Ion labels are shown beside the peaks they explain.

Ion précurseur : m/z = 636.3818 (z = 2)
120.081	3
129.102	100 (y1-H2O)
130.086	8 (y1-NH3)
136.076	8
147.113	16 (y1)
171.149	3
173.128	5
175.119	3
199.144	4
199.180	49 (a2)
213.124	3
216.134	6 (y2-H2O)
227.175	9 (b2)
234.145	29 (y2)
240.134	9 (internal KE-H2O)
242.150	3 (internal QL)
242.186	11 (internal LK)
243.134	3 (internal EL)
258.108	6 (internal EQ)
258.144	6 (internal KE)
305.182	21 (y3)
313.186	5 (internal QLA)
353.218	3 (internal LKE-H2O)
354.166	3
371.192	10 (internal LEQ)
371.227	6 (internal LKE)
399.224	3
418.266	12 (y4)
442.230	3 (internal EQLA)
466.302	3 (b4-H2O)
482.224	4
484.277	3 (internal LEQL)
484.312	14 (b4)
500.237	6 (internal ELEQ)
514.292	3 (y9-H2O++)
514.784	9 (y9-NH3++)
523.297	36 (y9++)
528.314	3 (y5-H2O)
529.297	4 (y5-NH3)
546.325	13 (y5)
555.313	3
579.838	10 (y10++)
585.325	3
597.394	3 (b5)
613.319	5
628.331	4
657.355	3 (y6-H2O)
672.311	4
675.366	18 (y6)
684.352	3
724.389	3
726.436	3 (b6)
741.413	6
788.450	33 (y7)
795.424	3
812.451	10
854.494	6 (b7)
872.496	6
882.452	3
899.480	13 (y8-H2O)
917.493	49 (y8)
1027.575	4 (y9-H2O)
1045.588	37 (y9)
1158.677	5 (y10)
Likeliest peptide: LLKELEQLASK
Confidence: very strong
Mods: none | Formula: C57H102N14O18 | Theoretical neutral mass: 1270.7497 Da | Precursor error: -0.5 ppm | Cleavages seen: 10 of 10 | Measured neutral mass: 1270.749 Da | Residues whose order the peaks leave open: none

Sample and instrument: Origin (species): Homo sapiens. Conditions of this sample: clinical group: histologically normal; time: adult; material: testis; extract: basic reversed-phase peptide fractionation; method: basic reversed-phase fractionation, LTQ Orbitrap Elite; fraction: 01. Digest: trypsin. Note that fragmentation was by HCD.